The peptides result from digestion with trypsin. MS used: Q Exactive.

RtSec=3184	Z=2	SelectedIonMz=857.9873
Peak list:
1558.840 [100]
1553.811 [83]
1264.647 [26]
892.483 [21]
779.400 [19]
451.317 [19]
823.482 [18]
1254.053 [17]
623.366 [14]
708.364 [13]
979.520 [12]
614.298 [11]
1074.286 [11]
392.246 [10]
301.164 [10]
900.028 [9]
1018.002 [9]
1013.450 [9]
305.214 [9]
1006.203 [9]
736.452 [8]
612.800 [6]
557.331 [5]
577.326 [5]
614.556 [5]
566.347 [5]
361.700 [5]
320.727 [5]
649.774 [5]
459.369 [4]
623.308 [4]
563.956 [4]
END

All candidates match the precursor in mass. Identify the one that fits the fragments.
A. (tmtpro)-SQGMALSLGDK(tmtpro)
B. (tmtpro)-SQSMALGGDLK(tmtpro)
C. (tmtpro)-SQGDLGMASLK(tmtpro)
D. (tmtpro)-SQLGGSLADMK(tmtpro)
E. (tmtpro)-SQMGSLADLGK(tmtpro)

The peptide is (tmtpro)-SQGMALSLGDK(tmtpro) (A).

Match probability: 99%
Fragment assignments: 1264.647 = b10 | 892.483 = b6 | 779.400 = b5 | 451.317 = y1 | 823.482 = y5 | 623.366 = y3 | 708.364 = b4 | 979.520 = b7 | 392.246 = b1 | 305.214 = cleaved tag | 736.452 = y4 | 577.326 = b3 | 566.347 = y2